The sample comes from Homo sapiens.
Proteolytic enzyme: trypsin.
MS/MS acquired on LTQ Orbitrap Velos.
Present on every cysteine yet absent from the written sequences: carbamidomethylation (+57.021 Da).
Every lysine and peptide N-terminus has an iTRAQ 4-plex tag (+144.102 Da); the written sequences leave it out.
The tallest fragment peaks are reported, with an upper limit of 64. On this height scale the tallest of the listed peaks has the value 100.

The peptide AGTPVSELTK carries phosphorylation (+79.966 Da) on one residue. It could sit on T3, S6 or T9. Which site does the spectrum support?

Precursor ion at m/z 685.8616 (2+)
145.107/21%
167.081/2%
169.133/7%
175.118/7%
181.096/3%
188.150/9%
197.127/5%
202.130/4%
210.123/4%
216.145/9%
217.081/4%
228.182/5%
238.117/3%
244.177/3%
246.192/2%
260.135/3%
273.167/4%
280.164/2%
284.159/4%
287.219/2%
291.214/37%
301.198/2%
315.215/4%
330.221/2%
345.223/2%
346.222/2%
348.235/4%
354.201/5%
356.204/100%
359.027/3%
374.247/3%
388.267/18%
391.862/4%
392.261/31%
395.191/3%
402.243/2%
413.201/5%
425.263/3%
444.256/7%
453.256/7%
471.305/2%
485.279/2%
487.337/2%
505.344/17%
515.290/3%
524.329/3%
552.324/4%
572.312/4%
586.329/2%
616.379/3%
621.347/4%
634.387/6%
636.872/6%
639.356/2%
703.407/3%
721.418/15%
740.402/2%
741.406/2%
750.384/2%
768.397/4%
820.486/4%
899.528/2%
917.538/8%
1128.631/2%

The site that agrees with y5+ at 721.418, y6+ at 820.486 and y7+ at 917.538 is T3 and not S6. y2+ at 392.261, y3+ at 505.344 and y5+ at 721.418: consistent with T3, not with T9. The site is T3, and the peptide is written AGT[Phospho]PVSELTK.

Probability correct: 0.99
Assignments: 169.133 [internal PV-CO] | 188.150 [a1+] | 197.127 [internal PV] | 216.145 [b1+] | 217.081 [internal SE] | 273.167 [b2+] | 284.159 [internal PVS] | 291.214 [y1+] | 356.204 [b3-H3PO4+] | 374.247 [y2-H2O+] | 392.261 [y2+] | 413.201 [internal PVSE] | 453.256 [b4-H3PO4+] | 487.337 [y3-H2O+] | 505.344 [y3+] | 552.324 [b5-H3PO4+] | 616.379 [y4-H2O+] | 634.387 [y4+] | 636.872 [p-H3PO4++] | 639.356 [b6-H3PO4+] | 703.407 [y5-H2O+] | 721.418 [y5+] | 768.397 [b7-H3PO4+] | 820.486 [y6+] | 899.528 [y7-H2O+] | 917.538 [y7+]